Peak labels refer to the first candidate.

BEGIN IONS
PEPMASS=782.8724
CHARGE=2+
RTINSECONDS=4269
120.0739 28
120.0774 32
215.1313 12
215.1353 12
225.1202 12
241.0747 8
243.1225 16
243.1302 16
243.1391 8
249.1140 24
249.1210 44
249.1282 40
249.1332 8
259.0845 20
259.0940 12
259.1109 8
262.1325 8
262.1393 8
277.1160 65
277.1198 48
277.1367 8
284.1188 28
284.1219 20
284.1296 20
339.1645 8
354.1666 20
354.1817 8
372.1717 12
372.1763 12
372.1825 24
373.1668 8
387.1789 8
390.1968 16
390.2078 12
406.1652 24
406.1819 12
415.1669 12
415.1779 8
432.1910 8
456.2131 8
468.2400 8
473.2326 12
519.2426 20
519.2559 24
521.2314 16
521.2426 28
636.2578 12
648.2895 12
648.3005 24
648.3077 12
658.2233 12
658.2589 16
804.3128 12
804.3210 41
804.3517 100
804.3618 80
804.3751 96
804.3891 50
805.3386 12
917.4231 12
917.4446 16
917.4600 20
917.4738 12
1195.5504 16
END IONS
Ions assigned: 262.14 -> y2 | 390.20 -> y3 | 521.24 -> y4 | 636.26 -> y5 | 804.35 -> y7 | 917.44 -> y8 | 277.12 -> b2 | 406.17 -> b3 | 519.24 -> b4 | 648.29 -> b5 | 372.18 -> y3-H2O | 373.17 -> y3-NH3 | 259.11 -> b2-H2O | 249.12 -> a2 | 284.12 -> internal PAD | 354.17 -> internal EEL-H2O | 372.18 -> internal EEL | 415.17 -> internal PADM
Best match: FEELEIPADMQDK, firm
Calculated mass: 1563.7127 Da; Precursor error: +11.2 ppm; Share of listed intensity explained: 32%; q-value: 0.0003; From protein: Elongation factor G, chloroplastic (CHLRE_02g076250v5, A0A2K3E076); Observed mass: 1563.730 Da

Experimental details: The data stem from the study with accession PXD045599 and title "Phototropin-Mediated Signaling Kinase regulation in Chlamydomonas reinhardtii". The sample under study is from Chlamydomonas reinhardtii. The enzyme used for digestion was trypsin. MS instrument: TripleTOF 5600.